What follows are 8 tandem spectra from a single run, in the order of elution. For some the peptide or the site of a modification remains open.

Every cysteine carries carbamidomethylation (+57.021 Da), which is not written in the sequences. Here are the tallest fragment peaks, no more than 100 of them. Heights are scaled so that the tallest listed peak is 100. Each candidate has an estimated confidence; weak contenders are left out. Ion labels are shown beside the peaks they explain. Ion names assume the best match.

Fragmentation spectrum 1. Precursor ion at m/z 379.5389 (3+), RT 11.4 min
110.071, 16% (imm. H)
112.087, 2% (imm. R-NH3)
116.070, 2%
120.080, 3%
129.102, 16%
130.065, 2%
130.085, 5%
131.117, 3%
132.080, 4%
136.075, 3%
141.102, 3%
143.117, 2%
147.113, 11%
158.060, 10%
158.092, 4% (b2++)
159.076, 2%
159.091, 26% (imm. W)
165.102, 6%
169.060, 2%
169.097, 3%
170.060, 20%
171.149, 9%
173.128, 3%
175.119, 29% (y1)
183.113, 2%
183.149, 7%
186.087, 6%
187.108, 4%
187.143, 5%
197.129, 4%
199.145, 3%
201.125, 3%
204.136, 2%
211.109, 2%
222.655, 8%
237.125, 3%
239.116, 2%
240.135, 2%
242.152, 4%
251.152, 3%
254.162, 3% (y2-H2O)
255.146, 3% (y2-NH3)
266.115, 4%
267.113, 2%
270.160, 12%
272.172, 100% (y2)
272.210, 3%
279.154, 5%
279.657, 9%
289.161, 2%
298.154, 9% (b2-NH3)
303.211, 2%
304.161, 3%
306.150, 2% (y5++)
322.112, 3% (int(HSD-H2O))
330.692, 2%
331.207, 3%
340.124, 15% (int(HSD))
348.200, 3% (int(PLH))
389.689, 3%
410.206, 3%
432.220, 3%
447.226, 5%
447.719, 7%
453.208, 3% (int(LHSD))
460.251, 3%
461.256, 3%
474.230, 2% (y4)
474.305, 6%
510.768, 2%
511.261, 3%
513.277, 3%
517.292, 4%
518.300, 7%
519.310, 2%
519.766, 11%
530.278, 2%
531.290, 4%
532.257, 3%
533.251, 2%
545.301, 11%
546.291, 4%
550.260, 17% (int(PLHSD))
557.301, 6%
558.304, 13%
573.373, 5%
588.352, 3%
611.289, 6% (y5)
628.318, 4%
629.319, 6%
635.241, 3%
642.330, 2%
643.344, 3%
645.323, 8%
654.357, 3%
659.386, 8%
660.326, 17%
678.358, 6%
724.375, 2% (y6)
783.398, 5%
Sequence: WKPLHSDPR at M+1 [secure]

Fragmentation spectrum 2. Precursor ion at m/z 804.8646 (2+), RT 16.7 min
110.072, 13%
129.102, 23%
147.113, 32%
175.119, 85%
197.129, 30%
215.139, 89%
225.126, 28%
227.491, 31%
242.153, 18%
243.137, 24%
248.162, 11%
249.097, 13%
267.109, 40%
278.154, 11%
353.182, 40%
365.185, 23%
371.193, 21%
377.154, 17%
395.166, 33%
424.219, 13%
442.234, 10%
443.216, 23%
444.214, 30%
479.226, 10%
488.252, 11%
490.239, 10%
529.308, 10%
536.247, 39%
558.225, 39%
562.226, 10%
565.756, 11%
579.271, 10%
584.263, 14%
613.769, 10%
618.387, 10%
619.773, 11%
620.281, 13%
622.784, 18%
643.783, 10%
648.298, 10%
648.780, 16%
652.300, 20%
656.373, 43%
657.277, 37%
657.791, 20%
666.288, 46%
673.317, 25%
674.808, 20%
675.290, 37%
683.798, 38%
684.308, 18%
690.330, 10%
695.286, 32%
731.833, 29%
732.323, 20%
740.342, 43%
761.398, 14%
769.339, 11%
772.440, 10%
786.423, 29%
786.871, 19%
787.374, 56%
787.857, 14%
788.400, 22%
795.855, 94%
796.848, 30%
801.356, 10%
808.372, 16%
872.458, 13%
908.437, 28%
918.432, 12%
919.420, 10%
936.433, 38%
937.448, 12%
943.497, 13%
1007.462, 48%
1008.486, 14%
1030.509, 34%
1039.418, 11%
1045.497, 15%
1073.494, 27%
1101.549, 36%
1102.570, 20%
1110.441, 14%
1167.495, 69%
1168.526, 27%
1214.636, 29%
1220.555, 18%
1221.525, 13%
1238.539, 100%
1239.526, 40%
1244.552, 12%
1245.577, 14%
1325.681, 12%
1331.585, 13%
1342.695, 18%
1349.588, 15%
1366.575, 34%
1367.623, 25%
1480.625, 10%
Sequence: unidentified

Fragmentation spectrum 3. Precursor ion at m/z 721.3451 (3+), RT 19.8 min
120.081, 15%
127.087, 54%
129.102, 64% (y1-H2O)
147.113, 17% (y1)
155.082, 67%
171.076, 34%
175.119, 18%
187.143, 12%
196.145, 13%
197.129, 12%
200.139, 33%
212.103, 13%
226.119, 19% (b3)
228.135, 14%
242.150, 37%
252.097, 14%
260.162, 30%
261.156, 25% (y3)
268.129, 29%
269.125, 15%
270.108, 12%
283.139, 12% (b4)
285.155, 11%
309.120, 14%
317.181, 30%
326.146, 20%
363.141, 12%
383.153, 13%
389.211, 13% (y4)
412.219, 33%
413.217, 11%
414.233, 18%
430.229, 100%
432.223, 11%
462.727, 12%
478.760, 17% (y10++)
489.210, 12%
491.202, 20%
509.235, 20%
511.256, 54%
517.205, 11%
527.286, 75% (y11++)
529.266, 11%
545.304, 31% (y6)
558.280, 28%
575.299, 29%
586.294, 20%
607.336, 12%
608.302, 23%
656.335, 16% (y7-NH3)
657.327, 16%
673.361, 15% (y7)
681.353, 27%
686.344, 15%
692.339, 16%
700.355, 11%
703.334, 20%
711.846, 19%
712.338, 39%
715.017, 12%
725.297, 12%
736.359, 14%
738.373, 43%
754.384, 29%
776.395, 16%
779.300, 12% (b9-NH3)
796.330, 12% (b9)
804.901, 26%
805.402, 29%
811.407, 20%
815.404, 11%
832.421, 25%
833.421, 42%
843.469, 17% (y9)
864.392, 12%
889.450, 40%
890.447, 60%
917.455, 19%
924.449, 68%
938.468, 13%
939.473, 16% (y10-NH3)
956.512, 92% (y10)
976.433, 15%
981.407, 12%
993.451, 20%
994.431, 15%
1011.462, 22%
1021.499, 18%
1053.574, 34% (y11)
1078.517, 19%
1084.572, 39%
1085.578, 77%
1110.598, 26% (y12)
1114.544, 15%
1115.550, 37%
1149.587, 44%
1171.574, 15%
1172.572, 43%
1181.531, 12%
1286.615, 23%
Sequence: GAPGP[+15.9949]DGNNGAQGPP[+15.9949]GLQGVQGGK [uncertain] or GAP[+15.9949]GPDGNNGAQGPP[+15.9949]GLQGVQGGK [outside chance]

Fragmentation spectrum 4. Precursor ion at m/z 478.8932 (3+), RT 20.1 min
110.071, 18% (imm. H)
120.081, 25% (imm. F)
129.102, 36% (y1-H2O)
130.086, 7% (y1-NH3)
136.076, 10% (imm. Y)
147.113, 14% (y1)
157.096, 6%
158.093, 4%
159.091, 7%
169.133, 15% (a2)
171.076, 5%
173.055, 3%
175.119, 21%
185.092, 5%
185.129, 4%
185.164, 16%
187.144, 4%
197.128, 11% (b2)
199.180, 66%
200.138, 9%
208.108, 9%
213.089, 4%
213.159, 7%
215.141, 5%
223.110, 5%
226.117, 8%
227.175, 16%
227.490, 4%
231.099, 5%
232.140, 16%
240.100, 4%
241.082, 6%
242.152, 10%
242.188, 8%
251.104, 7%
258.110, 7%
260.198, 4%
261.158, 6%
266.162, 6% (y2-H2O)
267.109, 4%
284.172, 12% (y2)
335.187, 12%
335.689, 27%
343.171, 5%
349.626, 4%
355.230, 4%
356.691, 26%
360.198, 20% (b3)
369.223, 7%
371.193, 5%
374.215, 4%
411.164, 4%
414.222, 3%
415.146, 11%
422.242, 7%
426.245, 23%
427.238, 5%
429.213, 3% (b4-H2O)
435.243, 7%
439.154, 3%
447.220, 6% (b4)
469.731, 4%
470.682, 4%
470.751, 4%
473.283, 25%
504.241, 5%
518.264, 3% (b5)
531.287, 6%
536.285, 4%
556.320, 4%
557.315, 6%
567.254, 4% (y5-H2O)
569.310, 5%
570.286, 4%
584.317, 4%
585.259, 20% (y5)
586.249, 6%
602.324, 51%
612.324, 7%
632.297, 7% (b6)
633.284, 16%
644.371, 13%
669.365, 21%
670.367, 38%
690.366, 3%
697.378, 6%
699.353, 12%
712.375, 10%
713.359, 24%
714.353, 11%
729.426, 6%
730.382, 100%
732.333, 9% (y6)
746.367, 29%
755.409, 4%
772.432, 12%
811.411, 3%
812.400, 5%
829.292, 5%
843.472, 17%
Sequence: PVYSANAFGEDHK [probable]

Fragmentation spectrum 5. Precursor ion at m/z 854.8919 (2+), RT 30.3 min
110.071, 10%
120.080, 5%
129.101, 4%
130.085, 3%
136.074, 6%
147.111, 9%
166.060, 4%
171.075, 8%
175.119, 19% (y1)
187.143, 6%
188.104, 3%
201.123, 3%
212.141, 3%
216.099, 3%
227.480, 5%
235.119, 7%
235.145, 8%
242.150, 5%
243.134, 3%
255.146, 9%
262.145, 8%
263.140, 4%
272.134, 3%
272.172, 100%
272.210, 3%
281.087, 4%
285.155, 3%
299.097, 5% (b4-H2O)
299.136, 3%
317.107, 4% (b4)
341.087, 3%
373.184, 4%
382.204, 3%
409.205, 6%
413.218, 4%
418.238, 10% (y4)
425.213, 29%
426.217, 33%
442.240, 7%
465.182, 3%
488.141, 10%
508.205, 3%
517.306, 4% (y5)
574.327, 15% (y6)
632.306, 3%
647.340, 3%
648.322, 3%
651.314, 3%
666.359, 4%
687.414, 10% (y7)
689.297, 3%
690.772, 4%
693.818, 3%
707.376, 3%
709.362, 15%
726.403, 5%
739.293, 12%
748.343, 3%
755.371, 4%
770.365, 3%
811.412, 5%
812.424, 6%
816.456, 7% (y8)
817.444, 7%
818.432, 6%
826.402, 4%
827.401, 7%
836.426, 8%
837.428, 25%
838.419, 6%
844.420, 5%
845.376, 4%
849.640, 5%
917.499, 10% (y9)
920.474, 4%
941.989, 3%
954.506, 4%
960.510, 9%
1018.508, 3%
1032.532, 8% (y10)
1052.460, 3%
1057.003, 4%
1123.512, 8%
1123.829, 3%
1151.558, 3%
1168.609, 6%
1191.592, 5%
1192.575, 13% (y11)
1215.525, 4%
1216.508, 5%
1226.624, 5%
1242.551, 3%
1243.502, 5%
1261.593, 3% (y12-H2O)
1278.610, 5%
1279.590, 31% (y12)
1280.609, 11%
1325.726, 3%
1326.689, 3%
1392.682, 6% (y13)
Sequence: GDGSLSCN[+0.9840]TEIGVGVSR [secure]

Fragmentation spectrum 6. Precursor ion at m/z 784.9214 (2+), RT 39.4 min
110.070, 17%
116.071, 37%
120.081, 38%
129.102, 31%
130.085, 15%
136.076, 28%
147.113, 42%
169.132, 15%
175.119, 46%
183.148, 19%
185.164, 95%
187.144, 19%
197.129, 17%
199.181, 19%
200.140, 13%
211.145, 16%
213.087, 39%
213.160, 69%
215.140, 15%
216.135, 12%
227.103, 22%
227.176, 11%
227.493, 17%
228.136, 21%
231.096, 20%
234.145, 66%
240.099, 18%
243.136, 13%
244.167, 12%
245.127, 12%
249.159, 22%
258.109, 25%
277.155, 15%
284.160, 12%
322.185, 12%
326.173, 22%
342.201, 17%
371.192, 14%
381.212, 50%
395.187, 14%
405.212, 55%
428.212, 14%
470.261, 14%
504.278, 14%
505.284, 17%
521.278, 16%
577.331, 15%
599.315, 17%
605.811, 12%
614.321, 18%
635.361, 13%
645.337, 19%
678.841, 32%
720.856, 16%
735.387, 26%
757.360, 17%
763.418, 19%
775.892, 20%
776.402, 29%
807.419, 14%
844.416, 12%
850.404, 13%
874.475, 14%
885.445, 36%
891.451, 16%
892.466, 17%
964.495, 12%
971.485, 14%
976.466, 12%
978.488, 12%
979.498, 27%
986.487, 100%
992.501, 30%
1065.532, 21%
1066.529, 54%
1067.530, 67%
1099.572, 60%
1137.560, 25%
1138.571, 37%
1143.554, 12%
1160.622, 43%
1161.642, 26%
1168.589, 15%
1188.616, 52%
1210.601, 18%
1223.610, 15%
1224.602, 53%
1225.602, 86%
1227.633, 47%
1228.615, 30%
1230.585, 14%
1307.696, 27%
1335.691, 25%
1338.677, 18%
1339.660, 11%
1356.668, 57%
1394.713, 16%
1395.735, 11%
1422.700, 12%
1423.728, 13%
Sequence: not identified

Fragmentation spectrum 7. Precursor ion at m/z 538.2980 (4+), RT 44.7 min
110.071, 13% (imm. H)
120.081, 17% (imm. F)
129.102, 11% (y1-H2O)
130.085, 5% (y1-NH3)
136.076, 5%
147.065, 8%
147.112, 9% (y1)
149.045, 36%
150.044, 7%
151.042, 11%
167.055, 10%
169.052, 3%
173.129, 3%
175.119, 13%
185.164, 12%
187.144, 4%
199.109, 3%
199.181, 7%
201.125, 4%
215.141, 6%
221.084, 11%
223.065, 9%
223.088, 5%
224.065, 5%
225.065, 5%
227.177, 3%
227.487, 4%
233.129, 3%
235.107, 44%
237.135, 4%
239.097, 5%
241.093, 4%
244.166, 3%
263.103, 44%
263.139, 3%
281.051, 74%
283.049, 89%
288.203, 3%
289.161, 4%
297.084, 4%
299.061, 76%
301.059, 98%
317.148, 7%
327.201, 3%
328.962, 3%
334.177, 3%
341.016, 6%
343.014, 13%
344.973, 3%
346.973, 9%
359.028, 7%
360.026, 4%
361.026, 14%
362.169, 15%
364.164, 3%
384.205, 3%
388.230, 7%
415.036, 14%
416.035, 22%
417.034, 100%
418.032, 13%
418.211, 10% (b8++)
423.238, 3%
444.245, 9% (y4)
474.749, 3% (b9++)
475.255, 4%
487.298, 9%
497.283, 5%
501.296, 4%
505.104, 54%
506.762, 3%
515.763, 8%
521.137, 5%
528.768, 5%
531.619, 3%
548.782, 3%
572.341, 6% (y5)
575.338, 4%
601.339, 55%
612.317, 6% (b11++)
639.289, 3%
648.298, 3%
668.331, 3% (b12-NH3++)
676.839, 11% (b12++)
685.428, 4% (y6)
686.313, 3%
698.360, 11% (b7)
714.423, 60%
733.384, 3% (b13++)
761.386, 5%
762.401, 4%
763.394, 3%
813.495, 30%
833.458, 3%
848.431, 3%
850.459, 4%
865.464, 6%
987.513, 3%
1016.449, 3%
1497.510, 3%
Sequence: QGRN[+0.9840]GAIHIFQEIIKPAEK [favoured]

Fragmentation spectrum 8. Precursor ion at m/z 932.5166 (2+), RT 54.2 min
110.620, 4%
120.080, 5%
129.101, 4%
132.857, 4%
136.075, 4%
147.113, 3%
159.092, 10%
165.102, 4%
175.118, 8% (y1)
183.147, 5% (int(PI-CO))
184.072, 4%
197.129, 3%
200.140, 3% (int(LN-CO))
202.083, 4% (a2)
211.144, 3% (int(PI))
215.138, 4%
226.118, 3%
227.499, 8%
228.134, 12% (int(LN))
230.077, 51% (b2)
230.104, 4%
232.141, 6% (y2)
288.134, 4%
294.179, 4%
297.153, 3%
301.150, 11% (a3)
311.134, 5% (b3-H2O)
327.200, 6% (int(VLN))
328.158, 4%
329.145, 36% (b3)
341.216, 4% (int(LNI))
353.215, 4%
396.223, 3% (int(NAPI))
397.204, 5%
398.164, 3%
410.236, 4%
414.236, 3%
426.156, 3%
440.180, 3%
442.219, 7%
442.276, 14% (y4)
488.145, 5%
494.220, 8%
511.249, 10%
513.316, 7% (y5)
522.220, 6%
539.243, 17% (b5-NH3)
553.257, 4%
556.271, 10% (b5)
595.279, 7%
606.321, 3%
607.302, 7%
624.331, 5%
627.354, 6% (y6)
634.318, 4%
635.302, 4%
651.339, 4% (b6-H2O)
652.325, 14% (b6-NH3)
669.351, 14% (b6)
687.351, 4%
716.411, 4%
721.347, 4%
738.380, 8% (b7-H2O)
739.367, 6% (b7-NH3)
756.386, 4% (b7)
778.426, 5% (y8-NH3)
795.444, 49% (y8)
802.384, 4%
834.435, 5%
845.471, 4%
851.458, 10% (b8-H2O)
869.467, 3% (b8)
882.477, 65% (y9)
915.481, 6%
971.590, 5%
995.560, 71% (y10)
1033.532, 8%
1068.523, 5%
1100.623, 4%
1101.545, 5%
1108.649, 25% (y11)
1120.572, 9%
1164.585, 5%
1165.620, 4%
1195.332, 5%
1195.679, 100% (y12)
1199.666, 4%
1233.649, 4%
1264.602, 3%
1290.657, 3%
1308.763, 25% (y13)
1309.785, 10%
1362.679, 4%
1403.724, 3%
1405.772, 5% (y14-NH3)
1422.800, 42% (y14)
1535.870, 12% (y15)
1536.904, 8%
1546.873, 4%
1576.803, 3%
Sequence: NN[+0.9840]VLNISILSPANAPIGR [favoured] or N[+0.9840]NVLNISILSPANAPIGR [outside chance]

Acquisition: The sample was obtained from Bos taurus. Conditions of this sample: strain: Holstein; material: rumen epithelium. The enzyme used for digestion was trypsin. Spectra were acquired by HCD fragmentation; the instrument was Q Exactive HF.